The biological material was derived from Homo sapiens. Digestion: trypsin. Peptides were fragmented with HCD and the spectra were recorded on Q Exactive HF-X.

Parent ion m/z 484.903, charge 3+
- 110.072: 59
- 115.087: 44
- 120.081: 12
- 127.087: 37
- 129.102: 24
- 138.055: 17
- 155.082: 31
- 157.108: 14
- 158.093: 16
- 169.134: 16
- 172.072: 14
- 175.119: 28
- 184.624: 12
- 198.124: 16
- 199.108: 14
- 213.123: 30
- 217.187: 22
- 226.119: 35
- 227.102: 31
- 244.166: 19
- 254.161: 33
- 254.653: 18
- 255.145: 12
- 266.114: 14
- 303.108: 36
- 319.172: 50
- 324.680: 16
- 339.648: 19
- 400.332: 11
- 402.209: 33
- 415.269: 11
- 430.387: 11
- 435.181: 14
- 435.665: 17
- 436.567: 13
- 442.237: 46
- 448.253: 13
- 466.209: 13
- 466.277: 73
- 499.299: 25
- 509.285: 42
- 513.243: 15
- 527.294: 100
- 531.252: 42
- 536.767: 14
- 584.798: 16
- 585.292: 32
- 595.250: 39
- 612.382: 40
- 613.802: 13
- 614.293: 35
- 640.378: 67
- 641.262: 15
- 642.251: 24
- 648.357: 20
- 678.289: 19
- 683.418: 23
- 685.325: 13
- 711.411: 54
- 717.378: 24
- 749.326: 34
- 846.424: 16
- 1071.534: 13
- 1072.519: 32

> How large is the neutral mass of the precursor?
Take the m/z, subtract 1.00728, multiply what remains by 3, and you get 1451.687 Da.

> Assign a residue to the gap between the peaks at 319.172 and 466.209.
Gap: 147.037 | Match: methionine (M) with oxidation | Residue mass: 147.035

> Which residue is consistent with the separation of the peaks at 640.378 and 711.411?
Difference 71.033, in line with alanine (A) (residue mass 71.037).

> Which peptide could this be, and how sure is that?
RPVSSIAM(+15.99)EM(+15.99)SGR
Assignment confidence: 0.99

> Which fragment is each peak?
m/z 175.119: y1 +R
m/z 319.172: y3 +SG
m/z 466.209: y4 +M(+15.99)
m/z 595.250: y5 +E
m/z 254.161: b2 +RP
m/z 527.294: b5 +VSS
m/z 640.378: b6 +I
m/z 711.411: b7 +A
m/z 157.108: y1-H2O
m/z 158.093: y1-NH3
m/z 402.209: y4-CH4SO
m/z 531.252: y5-CH4SO
m/z 678.289: y6-CH4SO
m/z 749.326: y7-CH4SO
m/z 509.285: b5-H2O
m/z 255.145: b5-H2O++
m/z 499.299: a5
m/z 612.382: a6
m/z 683.418: a7

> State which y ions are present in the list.
y1, y3, y4 and y5.